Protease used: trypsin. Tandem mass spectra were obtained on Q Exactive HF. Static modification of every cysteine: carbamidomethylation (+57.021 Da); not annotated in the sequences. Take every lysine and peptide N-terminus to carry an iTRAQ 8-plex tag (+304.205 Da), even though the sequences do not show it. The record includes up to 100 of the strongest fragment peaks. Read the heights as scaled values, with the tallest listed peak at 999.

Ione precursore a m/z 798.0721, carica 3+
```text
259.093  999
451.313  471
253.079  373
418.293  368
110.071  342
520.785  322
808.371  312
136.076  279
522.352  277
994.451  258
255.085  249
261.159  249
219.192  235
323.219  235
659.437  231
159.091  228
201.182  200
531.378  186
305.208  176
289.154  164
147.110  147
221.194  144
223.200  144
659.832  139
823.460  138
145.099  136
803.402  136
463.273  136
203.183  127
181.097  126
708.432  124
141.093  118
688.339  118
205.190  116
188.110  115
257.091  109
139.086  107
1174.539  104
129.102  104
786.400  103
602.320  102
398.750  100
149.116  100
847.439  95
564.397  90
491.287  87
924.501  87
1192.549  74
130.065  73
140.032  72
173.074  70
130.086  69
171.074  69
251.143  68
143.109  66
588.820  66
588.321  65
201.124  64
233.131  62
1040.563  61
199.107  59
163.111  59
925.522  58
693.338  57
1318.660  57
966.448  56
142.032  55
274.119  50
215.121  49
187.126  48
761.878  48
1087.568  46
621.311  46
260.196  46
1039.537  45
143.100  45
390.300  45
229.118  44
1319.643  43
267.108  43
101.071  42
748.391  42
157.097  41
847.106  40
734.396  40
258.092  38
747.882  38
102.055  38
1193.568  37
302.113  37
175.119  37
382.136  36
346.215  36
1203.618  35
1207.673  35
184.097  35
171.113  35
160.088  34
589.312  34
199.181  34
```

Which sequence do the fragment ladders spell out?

Precursor m/z 798.0721 at 3+ works out to 2391.194 Da neutral mass.

y series, C-terminal residue first, counted from water plus a proton (19.018):
y1 451.313: +432.295 = K(+304.21)
y2 522.352: +71.039 = A
y3 708.432: +186.080 = W
y4 823.460: +115.028 = maybe D
y5 924.501: +101.041 = T
y6 1087.568: +163.067 = Y
Final y -> MH+: 1304.63 = an unresolved gap

The b ions, taken from the N-terminus, build up from a proton (1.007):
b1 491.287: +490.280 = W with the terminal +304.21
b3 693.338: +202.051 = a gap consistent with D + S
b4 808.371: +115.033 = D
b5 994.451: +186.080 = W
b7 1192.549: +198.098 = a gap consistent with P + T

Across the two ladders, b 1192.549 to the complement of y 1087.568: 113.09 = L/I

So far the sequence reads W<gap 202.051>DW<gap 198.098>LYT<gap 115.028>WAK, with masses in place of the unread parts. Any L could be I.

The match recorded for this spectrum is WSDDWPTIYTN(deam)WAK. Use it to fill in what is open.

- SD: calculated 202.059, observed 202.051
- PT: calculated 198.100, observed 198.098
- N(deam): calculated 115.027, observed 115.028
Total: 2391.200 Da calculated, 2391.194 Da from the precursor.

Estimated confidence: very strong, 99%
Peak identities:
  136.076 immonium Y
  159.091 immonium W
  451.313 y1
  491.287 b1
  522.352 y2
  693.338 b3
  708.432 y3
  808.371 b4
  823.460 y4
  924.501 y5
  994.451 b5
  1087.568 y6
  1174.539 b7-H2O
  1192.549 b7